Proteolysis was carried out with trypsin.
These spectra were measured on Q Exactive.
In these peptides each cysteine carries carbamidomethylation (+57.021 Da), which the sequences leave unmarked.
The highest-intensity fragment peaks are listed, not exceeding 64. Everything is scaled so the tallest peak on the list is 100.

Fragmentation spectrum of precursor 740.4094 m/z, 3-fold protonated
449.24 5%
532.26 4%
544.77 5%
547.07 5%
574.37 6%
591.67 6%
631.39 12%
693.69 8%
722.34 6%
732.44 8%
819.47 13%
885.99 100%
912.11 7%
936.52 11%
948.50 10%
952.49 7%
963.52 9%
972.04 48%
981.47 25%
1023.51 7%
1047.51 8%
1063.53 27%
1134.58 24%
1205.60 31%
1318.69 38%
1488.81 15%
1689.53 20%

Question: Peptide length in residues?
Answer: 22 residues in total.

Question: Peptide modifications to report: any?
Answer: No.

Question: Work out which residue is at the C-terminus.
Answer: R, arginine.

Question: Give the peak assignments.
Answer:
b(4): 449.24
y(10)^2: 532.26
y(5): 574.37
y(6): 631.39
y(7): 732.44
y(8): 819.47
y(18)^2: 885.99
y(19)^2: 936.52
y(9): 948.50
y(20)-17^2: 963.52
y(20)^2: 972.04
y(10): 1063.53
y(11): 1134.58
y(12): 1205.60
y(13): 1318.69
y(15): 1488.81

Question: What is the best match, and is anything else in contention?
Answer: YIATPGKGILAADESTGTIGKR, 0.99

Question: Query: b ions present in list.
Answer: b4.

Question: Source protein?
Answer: Fructose-bisphosphate aldolase 5, cytosolic (FBA5, O65581), residues 18 to 39.